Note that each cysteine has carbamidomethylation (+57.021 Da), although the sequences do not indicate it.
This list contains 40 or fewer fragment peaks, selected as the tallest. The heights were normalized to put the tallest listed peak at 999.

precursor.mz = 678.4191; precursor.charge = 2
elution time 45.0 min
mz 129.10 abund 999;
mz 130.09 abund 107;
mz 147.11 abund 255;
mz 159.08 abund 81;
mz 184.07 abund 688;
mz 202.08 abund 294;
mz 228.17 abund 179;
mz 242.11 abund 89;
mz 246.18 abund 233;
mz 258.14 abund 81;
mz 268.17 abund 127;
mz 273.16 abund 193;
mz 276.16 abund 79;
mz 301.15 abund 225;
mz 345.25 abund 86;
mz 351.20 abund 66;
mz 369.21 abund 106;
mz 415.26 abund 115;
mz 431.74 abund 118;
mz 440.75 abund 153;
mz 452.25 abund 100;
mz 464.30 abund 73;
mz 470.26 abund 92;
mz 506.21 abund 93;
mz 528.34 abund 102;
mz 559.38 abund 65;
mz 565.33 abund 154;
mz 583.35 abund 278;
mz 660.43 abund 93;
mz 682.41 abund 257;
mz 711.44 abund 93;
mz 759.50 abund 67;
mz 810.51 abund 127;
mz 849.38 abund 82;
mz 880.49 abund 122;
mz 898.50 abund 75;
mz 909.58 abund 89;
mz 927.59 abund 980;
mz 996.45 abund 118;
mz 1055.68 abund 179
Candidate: [Carbamyl]-SAVKPAVTTLVVK
Estimated probability: 99%
Close rivals: none in contention
Share of listed intensity explained: 80%
Cleavages seen: 10 of 12
Species: Homo sapiens
Order not shown by the fragments: S1-A2, P5-A6
Peak assignments: y1 at 147.11, y2 at 246.18, y3 at 345.25, y5 at 559.38, y6 at 660.43, y7 at 759.50, y9 at 927.59, y9^2 at 464.30, y10 at 1055.68, y10^2 at 528.34, b2 at 202.08, b3 at 301.15, b9 at 898.50, y1-H2O at 129.10, y1-NH3 at 130.09, y2-H2O at 228.17, y9-H2O at 909.58, b2-H2O at 184.07, b9-H2O at 880.49, b9-H2O^2 at 440.75, a3 at 273.16, int(PAV) at 268.17, int(PAVT) at 369.21, int(VTTL) at 415.26, int(PAVTT) at 470.26, int(PAVTTL) at 583.35

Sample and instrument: Source organism: Homo sapiens. Sample conditions: clinical group: histologically normal; time: adult; material: CD4+ T cells; extract: basic reversed-phase peptide fractionation; method: basic reversed-phase fractionation, LTQ Orbitrap Elite; fraction: 23. Frag. method: HCD.